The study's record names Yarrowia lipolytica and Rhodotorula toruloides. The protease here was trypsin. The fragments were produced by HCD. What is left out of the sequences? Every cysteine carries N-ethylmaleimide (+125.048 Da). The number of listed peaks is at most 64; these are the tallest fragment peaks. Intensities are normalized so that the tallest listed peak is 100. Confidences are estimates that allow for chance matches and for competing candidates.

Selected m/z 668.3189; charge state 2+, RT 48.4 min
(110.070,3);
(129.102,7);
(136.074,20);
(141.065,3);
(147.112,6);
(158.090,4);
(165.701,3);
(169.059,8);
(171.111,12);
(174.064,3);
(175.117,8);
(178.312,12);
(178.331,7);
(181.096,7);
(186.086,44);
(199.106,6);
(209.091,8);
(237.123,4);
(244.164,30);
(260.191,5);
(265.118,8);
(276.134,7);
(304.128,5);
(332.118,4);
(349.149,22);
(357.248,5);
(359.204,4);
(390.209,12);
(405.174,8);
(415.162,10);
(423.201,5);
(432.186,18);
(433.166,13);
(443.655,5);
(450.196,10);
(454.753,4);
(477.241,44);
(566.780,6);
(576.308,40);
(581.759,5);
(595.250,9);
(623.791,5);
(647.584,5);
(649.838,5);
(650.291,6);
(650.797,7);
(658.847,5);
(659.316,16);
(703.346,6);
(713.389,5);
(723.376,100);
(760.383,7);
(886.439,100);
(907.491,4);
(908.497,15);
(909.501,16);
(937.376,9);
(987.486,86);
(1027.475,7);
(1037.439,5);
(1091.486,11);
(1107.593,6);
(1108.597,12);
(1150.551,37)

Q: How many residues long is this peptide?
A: Residue count: 12.

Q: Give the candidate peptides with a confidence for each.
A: {"ANYTYFVSGASR": "99%"}

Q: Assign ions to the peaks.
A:
Y immonium: 136.074
a2: 158.090
b2-NH3: 169.059
y1: 175.117
b2: 186.086
internal YT-CO: 237.123
internal YT: 265.118
b3-NH3: 332.118
b3: 349.149
y4: 390.209
b4-H2O: 432.186
b4-NH3: 433.166
b4: 450.196
y5: 477.241
y10-H2O++: 566.780
y6: 576.308
b5-H2O: 595.250
y11-H2O++: 623.791
parent-H2O++: 659.316
y7: 723.376
y8: 886.439
y9: 987.486
y10: 1150.551

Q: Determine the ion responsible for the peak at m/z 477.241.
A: The signal at m/z 477.241 is annotated y5: the last 5 residues (SGASR), charge 1+.

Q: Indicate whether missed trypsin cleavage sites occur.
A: There are none.

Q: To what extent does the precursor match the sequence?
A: That is an error of -1.7 ppm, since the calculated m/z is 668.3200.